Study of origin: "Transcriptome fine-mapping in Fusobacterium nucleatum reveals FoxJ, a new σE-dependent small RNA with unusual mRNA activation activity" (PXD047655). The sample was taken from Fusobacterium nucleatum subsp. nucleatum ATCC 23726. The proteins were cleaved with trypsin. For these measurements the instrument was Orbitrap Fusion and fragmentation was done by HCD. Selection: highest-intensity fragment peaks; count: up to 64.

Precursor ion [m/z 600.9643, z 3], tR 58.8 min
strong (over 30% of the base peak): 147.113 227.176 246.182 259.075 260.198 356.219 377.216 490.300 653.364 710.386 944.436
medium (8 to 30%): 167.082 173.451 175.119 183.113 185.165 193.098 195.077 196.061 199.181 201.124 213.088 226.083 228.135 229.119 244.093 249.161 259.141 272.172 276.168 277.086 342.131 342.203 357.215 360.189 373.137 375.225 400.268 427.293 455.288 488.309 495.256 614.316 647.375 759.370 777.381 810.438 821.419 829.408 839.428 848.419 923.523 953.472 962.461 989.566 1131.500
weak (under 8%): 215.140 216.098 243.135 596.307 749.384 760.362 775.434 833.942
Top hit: KLNEEYANEGYITTR
Estimated confidence: 99%
Monoisotopic mass: 1799.8690 Da | Bond coverage: 10 of 14 | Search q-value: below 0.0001 | Protein's organism: Fusobacterium nucleatum
Fragment assignments:
y1	175.119
internal IT	215.140
internal NE-CO	216.098
internal NE-H2O	226.083
internal LN	228.135
internal NE	244.093
y2-NH3	259.141
y2	276.168
y3-NH3	360.189
internal NEE	373.137
y3	377.216
y4	490.300
b5-H2O	596.307
b5	614.316
y5	653.364
y6	710.386
a6	749.384
b6-H2O	759.370
b6	777.381
y7-H2O	821.419
y7	839.428
b7	848.419
y8	953.472
b8	962.461
b10-NH3	1131.500